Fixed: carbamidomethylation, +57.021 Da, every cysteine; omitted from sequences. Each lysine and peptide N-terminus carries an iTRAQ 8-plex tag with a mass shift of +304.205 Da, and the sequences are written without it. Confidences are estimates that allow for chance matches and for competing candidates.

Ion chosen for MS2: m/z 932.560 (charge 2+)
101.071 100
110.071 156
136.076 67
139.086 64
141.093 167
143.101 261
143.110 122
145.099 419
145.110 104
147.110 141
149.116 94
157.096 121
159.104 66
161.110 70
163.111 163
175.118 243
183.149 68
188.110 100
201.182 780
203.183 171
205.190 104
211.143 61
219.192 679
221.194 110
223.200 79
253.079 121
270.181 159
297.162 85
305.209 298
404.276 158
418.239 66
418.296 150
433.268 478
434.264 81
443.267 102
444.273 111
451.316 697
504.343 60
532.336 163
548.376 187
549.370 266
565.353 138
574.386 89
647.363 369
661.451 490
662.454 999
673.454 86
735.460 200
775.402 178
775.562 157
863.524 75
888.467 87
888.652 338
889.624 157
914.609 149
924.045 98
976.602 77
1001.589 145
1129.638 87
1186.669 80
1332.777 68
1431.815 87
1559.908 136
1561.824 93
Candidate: QVDQLLQGLNK [99%]
Modified residues: only the fixed ones; Theoretical neutral mass: 1863.1039 Da; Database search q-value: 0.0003; Neutral mass: 1863.105 Da; Order not shown by the fragments: Q4-L5
Peaks accounted for:
101.071 100 imm. Q
110.071 156 unassigned
136.076 67 unassigned
139.086 64 unassigned
141.093 167 unassigned
143.101 261 unassigned
143.110 122 unassigned
145.099 419 unassigned
145.110 104 unassigned
147.110 141 unassigned
149.116 94 unassigned
157.096 121 unassigned
159.104 66 unassigned
161.110 70 unassigned
163.111 163 unassigned
175.118 243 unassigned
183.149 68 unassigned
188.110 100 unassigned
201.182 780 unassigned
203.183 171 unassigned
205.190 104 unassigned
211.143 61 unassigned
219.192 679 unassigned
221.194 110 unassigned
223.200 79 unassigned
253.079 121 unassigned
270.181 159 unassigned
297.162 85 unassigned
305.209 298 whole tag
404.276 158 unassigned
418.239 66 unassigned
418.296 150 unassigned
433.268 478 b1
434.264 81 unassigned
443.267 102 unassigned
444.273 111 unassigned
451.316 697 y1
504.343 60 a2
532.336 163 b2
548.376 187 unassigned
549.370 266 unassigned
565.353 138 y2
574.386 89 unassigned
647.363 369 b3
661.451 490 unassigned
662.454 999 unassigned
673.454 86 unassigned
735.460 200 y4
775.402 178 unassigned
775.562 157 unassigned
863.524 75 y5
888.467 87 unassigned
888.652 338 unassigned
889.624 157 unassigned
914.609 149 unassigned
924.045 98 parent-NH3 2+
976.602 77 y6
1001.589 145 b6
1129.638 87 b7
1186.669 80 b8
1332.777 68 y9
1431.815 87 unassigned
1559.908 136 unassigned
1561.824 93 unassigned

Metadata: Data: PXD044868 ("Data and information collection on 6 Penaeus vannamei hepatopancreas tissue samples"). Sample from Penaeus vannamei. Recorded for this sample: material: hepatopancreas; treatment: white spot syndrome virus infection; time: 12 h post infection. The proteins were cleaved with trypsin. Data acquired on Q Exactive HF.